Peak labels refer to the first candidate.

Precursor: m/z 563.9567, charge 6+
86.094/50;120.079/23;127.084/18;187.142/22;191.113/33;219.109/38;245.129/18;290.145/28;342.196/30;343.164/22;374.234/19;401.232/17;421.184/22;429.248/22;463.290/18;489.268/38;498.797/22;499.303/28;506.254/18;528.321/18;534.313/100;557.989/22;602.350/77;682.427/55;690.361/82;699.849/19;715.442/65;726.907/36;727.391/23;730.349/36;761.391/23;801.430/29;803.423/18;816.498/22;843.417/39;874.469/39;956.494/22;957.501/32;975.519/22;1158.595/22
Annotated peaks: 86.094 [imm. L/I], 120.079 [imm. F], 191.113 [a2], 219.109 [b2], 290.145 [b3], 342.196 [internal IID], 421.184 [b4], 429.248 [internal AMII], 463.290 [y8^2], 498.797 [y9^2], 499.303 [y9^2+i], 534.313 [y10^2], 682.427 [y6], 726.907 [y14-H2O^2], 727.391 [y14-NH3^2], 801.430 [y15^2]
Match: AFAMIIDKLEEDINSSMTNSTAASRPPVTLR
Certainty: 0.90
Other contenders: -
Elemental formula: C144H240N40O49S2
Calculated monoisotopic mass: 3377.6959 Da
Error: +0.2 ppm
Intensity explained: 43%
Cleavages seen: 8 of 30
Protein: Poly(rC)-binding protein 1 (PCBP1, Q15365)
Location: 71-101
Taxon: Homo sapiens
Measured neutral mass: 3377.697 Da
Order not shown by the fragments: A1-F2, I5-S16, M17-T21, S24-R25, P26-R31

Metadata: The sample under study is from Homo sapiens. Recorded for this sample: material: induced pluripotent stem cells; strain: 32R1-P32. The sample was digested using trypsin. Data were collected on TripleTOF 5600.